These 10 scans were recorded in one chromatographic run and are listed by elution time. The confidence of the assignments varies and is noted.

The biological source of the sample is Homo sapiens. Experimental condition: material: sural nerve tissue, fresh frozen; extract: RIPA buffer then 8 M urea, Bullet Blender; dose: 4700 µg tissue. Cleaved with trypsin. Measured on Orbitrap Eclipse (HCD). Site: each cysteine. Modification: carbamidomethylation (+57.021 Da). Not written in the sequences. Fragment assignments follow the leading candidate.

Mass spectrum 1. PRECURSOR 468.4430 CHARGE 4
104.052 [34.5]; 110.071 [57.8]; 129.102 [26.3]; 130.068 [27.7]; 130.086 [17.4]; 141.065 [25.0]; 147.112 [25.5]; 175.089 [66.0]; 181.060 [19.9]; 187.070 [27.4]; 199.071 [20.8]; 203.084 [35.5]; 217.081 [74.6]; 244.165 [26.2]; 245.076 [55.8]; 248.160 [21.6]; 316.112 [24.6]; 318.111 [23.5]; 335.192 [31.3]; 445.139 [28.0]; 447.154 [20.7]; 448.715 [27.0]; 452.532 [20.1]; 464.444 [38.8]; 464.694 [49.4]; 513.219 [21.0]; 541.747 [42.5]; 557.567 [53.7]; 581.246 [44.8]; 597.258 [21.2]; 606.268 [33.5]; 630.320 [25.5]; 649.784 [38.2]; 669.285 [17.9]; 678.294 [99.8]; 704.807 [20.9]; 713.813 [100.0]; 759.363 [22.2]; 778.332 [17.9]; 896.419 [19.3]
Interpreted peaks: 147.112 y1+, 248.160 y2+, 335.192 y3+, 630.320 y6+, 759.363 y7+, 896.419 y8+, 448.715 y8++, 541.747 y10++, 606.268 y11++, 649.784 y12++, 678.294 y13++, 452.532 y13+++, 713.813 y14++, 778.332 y15++, 445.139 b4+, 129.102 y1-H2O+, 130.086 y1-NH3+, 597.258 y11-H2O++, 669.285 y13-H2O++, 704.807 y14-H2O++, 187.070 internal AD, 199.071 internal SE-H2O, 217.081 internal SE, 316.112 internal EAD, 104.052 imm. M, 110.071 imm. H
Proposed peptide: M[+15.9949]AD[-18.0106]EAGSEADHEGTHSTK, probability 0.75 / M[+15.9949]ADE[-18.0106]AGSEADHEGTHSTK, probability 0.10 / other, probability 0.15
Measured neutral mass: 1869.743 Da

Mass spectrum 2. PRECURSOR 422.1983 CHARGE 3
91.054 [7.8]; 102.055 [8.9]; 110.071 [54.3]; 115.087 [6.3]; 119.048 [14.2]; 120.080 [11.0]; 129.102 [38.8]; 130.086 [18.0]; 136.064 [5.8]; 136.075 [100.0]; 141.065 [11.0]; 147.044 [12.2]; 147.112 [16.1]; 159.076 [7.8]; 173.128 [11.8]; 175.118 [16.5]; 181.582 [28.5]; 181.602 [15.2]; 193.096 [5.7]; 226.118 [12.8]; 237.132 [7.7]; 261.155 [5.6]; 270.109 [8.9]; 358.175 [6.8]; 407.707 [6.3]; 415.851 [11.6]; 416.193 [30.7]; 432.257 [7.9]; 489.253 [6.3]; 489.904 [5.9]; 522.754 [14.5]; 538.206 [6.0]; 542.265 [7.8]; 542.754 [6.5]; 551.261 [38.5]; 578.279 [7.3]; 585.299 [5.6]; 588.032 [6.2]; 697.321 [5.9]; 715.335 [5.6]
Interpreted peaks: 147.112 y1+, 261.155 y2+, 181.602 y3++, 578.279 y5+, 715.335 y6+, 358.175 y6++, 407.707 y7++, 522.754 y9++, 551.261 y10++, 129.102 y1-H2O+, 130.086 y1-NH3+, 697.321 y6-H2O+, 542.754 y10-NH3++, 193.096 a2+, 416.193 precursor-H2O+++, 141.065 internal GT-H2O, 159.076 internal GT, 237.132 internal VH, 102.055 imm. E, 110.071 imm. H, 136.075 imm. Y
Proposed peptide: YGTEVHTDTNK, probability 0.99
Error: -0.1 ppm; Intensity explained: 68%; Backbone bonds with an ion: 8 of 10; Measured neutral mass: 1263.573 Da

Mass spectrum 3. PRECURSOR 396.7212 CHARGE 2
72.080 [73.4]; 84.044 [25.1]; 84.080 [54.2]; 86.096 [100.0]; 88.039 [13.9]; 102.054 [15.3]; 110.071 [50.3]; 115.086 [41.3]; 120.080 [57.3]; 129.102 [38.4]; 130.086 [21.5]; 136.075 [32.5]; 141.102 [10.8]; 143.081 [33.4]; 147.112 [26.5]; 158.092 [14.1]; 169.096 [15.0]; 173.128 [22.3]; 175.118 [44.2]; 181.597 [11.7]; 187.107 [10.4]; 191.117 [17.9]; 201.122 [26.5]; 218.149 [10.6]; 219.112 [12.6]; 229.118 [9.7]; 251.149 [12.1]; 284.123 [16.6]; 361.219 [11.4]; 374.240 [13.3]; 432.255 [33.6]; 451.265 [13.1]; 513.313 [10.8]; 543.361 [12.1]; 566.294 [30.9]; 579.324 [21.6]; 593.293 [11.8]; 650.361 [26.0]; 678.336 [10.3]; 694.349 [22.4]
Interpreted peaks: 175.118 y1+, 361.219 y3+, 432.255 y4+, 579.324 y5+, 650.361 y6+, 143.081 b2+, 158.092 y1-NH3+, 115.086 a2+, 72.080 imm. V, 120.080 imm. F
Proposed peptide: AAAFAVSR, probability 0.99
Error: -1.4 ppm; Intensity explained: 34%; Backbone bonds with an ion: 5 of 7; Measured neutral mass: 791.428 Da

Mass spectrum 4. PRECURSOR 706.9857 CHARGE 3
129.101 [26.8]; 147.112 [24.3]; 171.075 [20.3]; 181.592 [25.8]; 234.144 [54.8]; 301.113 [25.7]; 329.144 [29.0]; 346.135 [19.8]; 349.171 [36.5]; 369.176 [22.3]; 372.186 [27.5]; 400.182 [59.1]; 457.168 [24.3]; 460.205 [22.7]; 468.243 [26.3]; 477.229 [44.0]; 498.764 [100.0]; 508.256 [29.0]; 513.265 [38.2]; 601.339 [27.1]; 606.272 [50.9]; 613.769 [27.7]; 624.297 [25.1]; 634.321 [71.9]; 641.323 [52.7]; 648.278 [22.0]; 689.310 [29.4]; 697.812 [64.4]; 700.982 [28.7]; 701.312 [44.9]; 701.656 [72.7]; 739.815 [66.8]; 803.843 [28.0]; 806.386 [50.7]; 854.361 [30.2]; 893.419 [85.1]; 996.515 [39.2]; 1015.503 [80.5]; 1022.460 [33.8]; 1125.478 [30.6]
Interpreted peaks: 147.112 y1+, 234.144 y2+, 349.171 y3+, 477.229 y4+, 606.272 y5+, 806.386 y7+, 893.419 y8+, 1022.460 y9+, 739.815 y14++, 803.843 y15++, 329.144 b3+, 400.182 b4+, 513.265 b5+, 641.323 b6+, 129.101 y1-H2O+, 460.205 y4-NH3+, 689.310 y6-H2O+, 624.297 b6-NH3+, 372.186 a4+, 700.982 precursor-H2O+++, 701.312 precursor-NH3+++, 301.113 internal DNA
Proposed peptide: VDNALQSGN[-17.0265]SQESVTEQDSK, probability 0.55 / VDNALQSGNSQ[-17.0265]ESVTEQDSK, probability 0.15 / other, probability 0.30
Measured neutral mass: 2117.935 Da

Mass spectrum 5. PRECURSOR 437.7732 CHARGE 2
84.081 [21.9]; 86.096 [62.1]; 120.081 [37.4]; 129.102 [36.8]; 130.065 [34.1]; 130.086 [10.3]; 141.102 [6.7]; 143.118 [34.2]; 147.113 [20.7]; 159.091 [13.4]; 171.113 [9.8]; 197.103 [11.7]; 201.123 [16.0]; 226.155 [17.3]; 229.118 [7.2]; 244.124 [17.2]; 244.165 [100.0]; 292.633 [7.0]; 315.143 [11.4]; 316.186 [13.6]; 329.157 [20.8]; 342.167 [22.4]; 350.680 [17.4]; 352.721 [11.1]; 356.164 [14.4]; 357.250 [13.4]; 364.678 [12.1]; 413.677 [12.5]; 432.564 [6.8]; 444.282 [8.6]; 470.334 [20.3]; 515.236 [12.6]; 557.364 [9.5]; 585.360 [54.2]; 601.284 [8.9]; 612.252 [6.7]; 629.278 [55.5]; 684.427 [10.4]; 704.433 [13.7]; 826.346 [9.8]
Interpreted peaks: 316.186 y3+, 444.282 y4+, 557.364 y5+, 704.433 y6+, 352.721 y6++, 171.113 b2+, 201.123 y2-H2O+, 143.118 a2+, 84.081 imm. K-NH3, 86.096 imm. L/I, 120.081 imm. F
Proposed peptide: GLFIKPTV, probability 0.75 / other, probability 0.25
Measured neutral mass: 873.532 Da

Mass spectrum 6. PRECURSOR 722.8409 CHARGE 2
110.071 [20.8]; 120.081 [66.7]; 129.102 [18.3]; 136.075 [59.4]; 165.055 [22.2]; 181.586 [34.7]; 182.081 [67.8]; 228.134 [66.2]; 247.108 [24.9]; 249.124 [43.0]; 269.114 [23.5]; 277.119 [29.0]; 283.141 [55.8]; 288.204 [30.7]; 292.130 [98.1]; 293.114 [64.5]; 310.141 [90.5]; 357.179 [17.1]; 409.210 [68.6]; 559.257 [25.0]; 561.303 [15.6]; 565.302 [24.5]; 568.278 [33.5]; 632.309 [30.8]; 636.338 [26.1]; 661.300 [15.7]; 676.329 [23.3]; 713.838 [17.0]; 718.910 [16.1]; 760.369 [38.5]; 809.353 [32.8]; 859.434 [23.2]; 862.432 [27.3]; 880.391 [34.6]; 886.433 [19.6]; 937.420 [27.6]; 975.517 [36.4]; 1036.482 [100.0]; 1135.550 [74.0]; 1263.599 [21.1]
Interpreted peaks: 182.081 y1+, 310.141 y2+, 409.210 y3+, 565.302 y5+, 636.338 y6+, 886.433 y8+, 277.119 b2+, 559.257 b5+, 809.353 b7+, 880.391 b8+, 937.420 b9+, 1036.482 b10+, 1135.550 b11+, 1263.599 b12+, 292.130 y2-H2O+, 293.114 y2-NH3+, 249.124 a2+, 713.838 precursor-H2O++, 228.134 internal VQ, 283.141 internal PGQ, 120.081 imm. F, 136.075 imm. Y
Proposed peptide: FEPGQSYAGVVQY, probability 0.99
Error: +0.1 ppm; Intensity explained: 71%; Backbone bonds with an ion: 8 of 12; Measured neutral mass: 1443.667 Da

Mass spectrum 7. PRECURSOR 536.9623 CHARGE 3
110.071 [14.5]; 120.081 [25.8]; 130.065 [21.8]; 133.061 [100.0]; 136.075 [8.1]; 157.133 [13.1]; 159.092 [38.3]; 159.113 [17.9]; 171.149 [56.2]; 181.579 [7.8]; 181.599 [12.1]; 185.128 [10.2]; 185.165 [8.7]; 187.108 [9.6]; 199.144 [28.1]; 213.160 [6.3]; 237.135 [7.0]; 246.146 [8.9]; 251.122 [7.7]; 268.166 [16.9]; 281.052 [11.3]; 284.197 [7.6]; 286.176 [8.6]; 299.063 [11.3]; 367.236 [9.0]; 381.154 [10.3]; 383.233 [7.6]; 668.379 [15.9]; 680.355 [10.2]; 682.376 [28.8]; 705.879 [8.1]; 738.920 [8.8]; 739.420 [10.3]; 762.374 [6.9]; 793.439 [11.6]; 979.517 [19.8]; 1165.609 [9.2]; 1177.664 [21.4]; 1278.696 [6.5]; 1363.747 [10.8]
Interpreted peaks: 133.061 y1+, 246.146 y2+, 705.879 y12++, 199.144 b2+, 286.176 b3+, 1177.664 b11+, 1363.747 b12+, 682.376 b12++, 738.920 b13++, 268.166 b3-H2O+, 367.236 b4-H2O+, 171.149 a2+, 159.113 internal VS-CO, 185.165 internal VL-CO, 187.108 internal VS, 213.160 internal VL, 237.135 internal VH, 381.154 internal HQD, 110.071 imm. H, 159.092 imm. W, 739.420 b13++ 13C
Proposed peptide: VVSVLTVVHQDWLN, probability 0.80 / other, probability 0.20
Measured neutral mass: 1607.865 Da

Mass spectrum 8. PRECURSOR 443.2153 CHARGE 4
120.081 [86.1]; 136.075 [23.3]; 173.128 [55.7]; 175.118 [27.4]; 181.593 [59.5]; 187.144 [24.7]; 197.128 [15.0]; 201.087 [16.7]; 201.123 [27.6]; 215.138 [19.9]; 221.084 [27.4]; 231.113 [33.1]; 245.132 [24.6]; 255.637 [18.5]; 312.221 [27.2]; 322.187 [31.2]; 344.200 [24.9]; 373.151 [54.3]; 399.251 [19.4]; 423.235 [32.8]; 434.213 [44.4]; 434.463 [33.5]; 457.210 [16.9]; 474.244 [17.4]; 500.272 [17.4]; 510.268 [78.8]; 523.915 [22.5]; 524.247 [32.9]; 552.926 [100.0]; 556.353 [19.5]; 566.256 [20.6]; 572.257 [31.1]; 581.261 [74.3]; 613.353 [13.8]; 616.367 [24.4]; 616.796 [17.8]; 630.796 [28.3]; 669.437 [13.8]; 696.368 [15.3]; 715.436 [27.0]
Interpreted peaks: 175.118 y1+, 322.187 y2+, 423.235 y3+, 510.268 y4+, 255.637 y4++, 696.368 y6+, 201.123 b2+, 173.128 a2+, 120.081 imm. F, 136.075 imm. Y
Proposed peptide: ISLSPEYVFSVSTFR and a calcium ion in place of two protons (+37.947 Da), position not fixed by the fragments, probability 0.40 / other, probability 0.60
Measured neutral mass: 1768.832 Da

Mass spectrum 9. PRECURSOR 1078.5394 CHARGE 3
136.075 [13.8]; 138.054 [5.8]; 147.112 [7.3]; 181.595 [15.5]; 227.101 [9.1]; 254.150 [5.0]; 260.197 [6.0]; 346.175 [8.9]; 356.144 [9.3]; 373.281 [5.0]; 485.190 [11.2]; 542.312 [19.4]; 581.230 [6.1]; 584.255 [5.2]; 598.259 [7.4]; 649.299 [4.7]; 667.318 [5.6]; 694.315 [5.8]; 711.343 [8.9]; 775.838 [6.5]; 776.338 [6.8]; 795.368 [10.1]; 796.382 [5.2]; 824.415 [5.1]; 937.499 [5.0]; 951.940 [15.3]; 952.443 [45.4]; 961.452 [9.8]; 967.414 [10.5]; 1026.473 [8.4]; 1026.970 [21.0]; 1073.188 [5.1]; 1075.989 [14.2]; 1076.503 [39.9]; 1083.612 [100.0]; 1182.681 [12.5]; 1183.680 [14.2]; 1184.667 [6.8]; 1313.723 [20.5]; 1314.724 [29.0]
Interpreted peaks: 147.112 y1+, 260.197 y2+, 373.281 y3+, 1083.612 y10+, 542.312 y10++, 1182.681 y11+, 1313.723 y12+, 667.318 b6+, 795.368 b7+, 967.414 b9+, 346.175 b3-H2O+, 649.299 b6-H2O+, 227.101 internal PE, 254.150 internal VPG, 356.144 internal PEE, 485.190 internal PEEE, 584.255 internal PEEEV, 598.259 internal PGSQNN, 136.075 imm. Y, 1183.680 y11+ 13C, 1314.724 y12+ 13C
Proposed peptide: VTYMTAQGDPEEEVIGTVMVPGSQNNLLLK, probability 0.90
Error: -1.0 ppm; Intensity explained: 57%; Backbone bonds with an ion: 9 of 29; Measured neutral mass: 3232.596 Da

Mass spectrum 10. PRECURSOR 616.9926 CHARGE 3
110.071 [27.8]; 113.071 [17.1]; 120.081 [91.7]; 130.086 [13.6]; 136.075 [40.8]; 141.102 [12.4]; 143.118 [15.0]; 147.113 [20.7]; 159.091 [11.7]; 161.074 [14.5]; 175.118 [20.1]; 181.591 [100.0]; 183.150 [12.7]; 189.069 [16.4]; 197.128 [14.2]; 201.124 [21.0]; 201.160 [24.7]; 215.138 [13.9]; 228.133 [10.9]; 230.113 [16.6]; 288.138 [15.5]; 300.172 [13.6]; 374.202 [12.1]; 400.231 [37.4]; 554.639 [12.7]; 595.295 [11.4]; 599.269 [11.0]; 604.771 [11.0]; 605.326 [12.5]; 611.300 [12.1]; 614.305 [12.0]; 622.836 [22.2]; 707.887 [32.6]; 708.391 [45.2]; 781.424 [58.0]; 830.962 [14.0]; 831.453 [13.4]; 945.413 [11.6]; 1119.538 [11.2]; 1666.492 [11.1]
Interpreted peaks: 175.118 y1+, 400.231 y3+, 622.836 y11++, 707.887 y13++, 781.424 y14++, 830.962 y15++, 189.069 b2+, 288.138 b3+, 161.074 a2+, 120.081 imm. F, 708.391 y13++ 13C
Proposed peptide: GMVFGIPDGVLELVPQR with a sodium ion in place of a proton (+21.982 Da) (unlocalised), probability 0.40 / other, probability 0.60
Measured neutral mass: 1847.956 Da